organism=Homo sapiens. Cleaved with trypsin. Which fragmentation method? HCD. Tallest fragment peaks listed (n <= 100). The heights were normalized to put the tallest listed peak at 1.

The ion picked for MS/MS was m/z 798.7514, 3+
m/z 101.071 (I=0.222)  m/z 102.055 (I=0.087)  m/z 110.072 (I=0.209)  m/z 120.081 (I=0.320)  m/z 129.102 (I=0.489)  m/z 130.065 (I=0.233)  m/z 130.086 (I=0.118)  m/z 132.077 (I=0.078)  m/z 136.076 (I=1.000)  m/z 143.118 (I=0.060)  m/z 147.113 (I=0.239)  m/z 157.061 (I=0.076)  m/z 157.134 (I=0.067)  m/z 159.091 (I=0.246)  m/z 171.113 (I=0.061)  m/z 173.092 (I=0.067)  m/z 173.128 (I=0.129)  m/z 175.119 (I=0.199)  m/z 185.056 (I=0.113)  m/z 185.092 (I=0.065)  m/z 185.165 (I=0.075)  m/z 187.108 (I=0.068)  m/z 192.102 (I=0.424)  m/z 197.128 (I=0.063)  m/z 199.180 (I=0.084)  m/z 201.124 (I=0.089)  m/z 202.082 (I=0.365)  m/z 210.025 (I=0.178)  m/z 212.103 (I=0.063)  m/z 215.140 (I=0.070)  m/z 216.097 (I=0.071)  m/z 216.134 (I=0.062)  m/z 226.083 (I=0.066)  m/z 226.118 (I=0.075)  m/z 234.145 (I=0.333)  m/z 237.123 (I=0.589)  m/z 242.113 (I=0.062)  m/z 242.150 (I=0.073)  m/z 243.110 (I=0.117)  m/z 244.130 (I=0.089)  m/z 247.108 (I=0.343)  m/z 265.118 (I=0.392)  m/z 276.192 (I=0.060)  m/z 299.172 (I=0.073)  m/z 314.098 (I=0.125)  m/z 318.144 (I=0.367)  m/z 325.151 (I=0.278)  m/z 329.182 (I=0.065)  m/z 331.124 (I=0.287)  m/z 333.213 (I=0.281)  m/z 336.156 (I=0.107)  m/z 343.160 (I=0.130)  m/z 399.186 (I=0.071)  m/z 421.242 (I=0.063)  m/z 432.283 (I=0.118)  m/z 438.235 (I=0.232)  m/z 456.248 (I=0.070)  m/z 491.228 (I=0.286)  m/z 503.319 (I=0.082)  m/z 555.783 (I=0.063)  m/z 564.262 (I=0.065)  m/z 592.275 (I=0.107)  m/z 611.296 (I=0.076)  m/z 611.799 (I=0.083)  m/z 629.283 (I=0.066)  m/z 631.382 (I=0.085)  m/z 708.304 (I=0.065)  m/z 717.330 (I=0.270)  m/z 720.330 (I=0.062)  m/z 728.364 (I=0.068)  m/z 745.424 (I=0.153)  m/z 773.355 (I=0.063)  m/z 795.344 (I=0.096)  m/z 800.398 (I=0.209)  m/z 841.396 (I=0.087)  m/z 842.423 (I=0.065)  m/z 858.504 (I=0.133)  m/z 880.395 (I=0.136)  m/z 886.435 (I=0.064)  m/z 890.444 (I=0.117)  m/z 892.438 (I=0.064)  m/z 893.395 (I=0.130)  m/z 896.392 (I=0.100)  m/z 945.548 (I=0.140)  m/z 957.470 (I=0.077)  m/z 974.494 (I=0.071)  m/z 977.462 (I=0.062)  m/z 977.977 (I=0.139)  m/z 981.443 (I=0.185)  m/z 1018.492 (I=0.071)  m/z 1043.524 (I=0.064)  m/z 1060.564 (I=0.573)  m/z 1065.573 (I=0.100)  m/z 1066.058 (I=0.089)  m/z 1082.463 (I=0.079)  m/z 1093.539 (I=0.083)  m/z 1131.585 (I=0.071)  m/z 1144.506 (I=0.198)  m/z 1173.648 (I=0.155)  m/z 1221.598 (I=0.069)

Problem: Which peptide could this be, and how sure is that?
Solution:
1. YTALDKWTNQLN[+0.9840]SLNQAVVSK (almost certain)

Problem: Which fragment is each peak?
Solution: y1 = 147.11, y2 = 234.15, y3 = 333.21, y4 = 432.28, y5 = 503.32, y6 = 631.38, y7 = 745.42, y8 = 858.50, y9 = 945.55, y10 = 1060.56, y11 = 1173.65, y19++ = 1065.57, b2 = 265.12, b3 = 336.16, b5 = 564.26, b9 = 1093.54, b10 = 1221.60, b10++ = 611.30, y1-H2O = 129.10, y1-NH3 = 130.09, y2-H2O = 216.13, y8-NH3++ = 421.24, y10-NH3 = 1043.52, b2-H2O = 247.11, b3-H2O = 318.14, a2 = 237.12, internal QAV = 299.17, imm. Q = 101.07, imm. Y = 136.08, imm. W = 159.09, b10++ isotope = 611.80

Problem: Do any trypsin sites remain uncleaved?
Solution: 1 missed, following K6.

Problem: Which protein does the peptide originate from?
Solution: COP9 signalosome complex subunit 2 (COPS2, P61201), residues 421 to 441.

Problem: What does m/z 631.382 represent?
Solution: m/z 631.382, ion y6, the last 6 residues (QAVVSK), charge 1+.

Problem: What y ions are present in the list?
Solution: y1, y2, y3, y4, y5, y6, y7, y8, y9, y10, y11 and y19.